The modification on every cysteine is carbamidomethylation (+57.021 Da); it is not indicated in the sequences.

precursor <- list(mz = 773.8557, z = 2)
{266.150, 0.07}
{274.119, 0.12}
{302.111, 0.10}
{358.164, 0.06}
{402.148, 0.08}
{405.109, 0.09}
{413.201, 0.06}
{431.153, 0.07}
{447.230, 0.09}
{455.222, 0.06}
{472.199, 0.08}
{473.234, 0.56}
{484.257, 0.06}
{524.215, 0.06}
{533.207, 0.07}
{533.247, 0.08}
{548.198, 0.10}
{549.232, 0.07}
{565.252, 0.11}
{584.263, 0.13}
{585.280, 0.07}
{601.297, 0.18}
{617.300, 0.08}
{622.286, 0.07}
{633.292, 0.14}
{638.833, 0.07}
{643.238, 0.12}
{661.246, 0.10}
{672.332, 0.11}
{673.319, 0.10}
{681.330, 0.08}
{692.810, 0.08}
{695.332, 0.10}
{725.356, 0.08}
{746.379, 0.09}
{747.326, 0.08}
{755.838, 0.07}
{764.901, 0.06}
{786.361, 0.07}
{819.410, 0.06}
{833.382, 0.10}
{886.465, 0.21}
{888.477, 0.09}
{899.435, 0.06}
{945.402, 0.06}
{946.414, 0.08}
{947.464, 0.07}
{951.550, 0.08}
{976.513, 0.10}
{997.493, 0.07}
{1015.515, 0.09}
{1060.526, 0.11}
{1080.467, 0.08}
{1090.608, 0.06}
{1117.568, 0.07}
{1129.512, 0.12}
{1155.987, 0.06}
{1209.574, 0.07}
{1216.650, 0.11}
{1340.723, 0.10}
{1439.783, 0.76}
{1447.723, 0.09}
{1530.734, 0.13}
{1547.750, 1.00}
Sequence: N[+0.9840]WETEITAQPDGGK
Chance of being right: 0.98
Formula: C66H99N17O26
Explained intensity: 26%
From protein: Tetranectin (CLEC3B, P05452)
Position in protein: 156-169
Protein's organism: Homo sapiens
Order not fixed by the main ion series: N1-W2, I6-T7, P10-K14
Interpreted peaks:
{266.150, 0.07} n/a
{274.119, 0.12} a2+
{302.111, 0.10} b2+
{358.164, 0.06} n/a
{402.148, 0.08} n/a
{405.109, 0.09} n/a
{413.201, 0.06} n/a
{431.153, 0.07} b3+
{447.230, 0.09} n/a
{455.222, 0.06} y5-H2O+
{472.199, 0.08} n/a
{473.234, 0.56} y5+
{484.257, 0.06} n/a
{524.215, 0.06} n/a
{533.207, 0.07} n/a
{533.247, 0.08} n/a
{548.198, 0.10} n/a
{549.232, 0.07} n/a
{565.252, 0.11} n/a
{584.263, 0.13} y6-NH3+
{585.280, 0.07} n/a
{601.297, 0.18} y6+
{617.300, 0.08} n/a
{622.286, 0.07} n/a
{633.292, 0.14} n/a
{638.833, 0.07} n/a
{643.238, 0.12} b5-H2O+
{661.246, 0.10} b5+
{672.332, 0.11} y7+
{673.319, 0.10} n/a
{681.330, 0.08} n/a
{692.810, 0.08} n/a
{695.332, 0.10} n/a
{725.356, 0.08} n/a
{746.379, 0.09} n/a
{747.326, 0.08} n/a
{755.838, 0.07} n/a
{764.901, 0.06} n/a
{786.361, 0.07} n/a
{819.410, 0.06} n/a
{833.382, 0.10} n/a
{886.465, 0.21} y9+
{888.477, 0.09} n/a
{899.435, 0.06} n/a
{945.402, 0.06} n/a
{946.414, 0.08} b8+
{947.464, 0.07} n/a
{951.550, 0.08} n/a
{976.513, 0.10} n/a
{997.493, 0.07} y10-H2O+
{1015.515, 0.09} y10+
{1060.526, 0.11} n/a
{1080.467, 0.08} n/a
{1090.608, 0.06} n/a
{1117.568, 0.07} n/a
{1129.512, 0.12} n/a
{1155.987, 0.06} n/a
{1209.574, 0.07} n/a
{1216.650, 0.11} n/a
{1340.723, 0.10} n/a
{1439.783, 0.76} n/a
{1447.723, 0.09} n/a
{1530.734, 0.13} n/a
{1547.750, 1.00} n/a

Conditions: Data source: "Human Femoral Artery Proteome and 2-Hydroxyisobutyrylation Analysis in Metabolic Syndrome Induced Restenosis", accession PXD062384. The biological material was derived from Homo sapiens. The digestion used trypsin. For these measurements the instrument was timsTOF Pro. Peaks come from MaxQuant's processed lists, in which most multiply charged fragments are given as 1+.